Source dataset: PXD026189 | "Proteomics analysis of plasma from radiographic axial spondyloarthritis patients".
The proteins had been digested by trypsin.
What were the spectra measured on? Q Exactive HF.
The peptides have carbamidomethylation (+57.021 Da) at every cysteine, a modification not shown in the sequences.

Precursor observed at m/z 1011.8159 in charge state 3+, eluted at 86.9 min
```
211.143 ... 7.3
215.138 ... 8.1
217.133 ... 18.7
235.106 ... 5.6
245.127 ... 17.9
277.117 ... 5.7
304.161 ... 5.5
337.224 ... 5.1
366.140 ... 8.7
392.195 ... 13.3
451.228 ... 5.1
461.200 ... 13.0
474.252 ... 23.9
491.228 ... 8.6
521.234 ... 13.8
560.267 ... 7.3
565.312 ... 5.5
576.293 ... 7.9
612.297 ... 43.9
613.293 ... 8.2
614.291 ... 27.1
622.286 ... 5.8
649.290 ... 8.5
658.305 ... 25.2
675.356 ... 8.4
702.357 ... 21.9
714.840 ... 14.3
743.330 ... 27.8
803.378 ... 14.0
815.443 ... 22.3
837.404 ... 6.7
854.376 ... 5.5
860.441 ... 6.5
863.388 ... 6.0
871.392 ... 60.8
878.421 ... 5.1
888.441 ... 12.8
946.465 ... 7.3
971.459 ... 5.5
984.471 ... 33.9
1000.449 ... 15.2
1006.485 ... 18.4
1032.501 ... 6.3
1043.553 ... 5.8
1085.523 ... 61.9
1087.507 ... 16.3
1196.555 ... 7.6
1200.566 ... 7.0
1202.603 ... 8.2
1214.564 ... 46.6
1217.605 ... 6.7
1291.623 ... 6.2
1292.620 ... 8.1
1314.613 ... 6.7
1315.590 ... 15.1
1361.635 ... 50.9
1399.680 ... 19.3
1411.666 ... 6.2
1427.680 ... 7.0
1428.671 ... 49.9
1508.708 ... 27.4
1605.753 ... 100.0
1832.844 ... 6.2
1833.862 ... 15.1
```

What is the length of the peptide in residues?
Residue count: 24.

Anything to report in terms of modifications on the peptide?
Yes, the peptide has deamidation on N11.

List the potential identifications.
YDKNQDVHSIN(+0.98)LPFFETLQEYFER
P(correct): 99%
Competing matches: none in contention

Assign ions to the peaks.
internal-LP (211.143), internal-TL (215.138), internal-PF-CO (217.133), internal-PF (245.127), internal-FE (277.117), y2 (304.161), internal-PFF (392.195), y3 (451.228), b4 (521.234), y4 (614.291), internal-PFFET (622.286), b5 (649.290), b12^2 (714.840), y5 (743.330), y12^2 (803.378), b7 (863.388), y6 (871.392), y7 (984.471), b8 (1000.449), y8 (1085.523), y9-H2O (1196.555), b10 (1200.566), y9 (1214.564), b11 (1315.590), y10 (1361.635), b12 (1428.671), y11 (1508.708), y12 (1605.753), y14 (1833.862)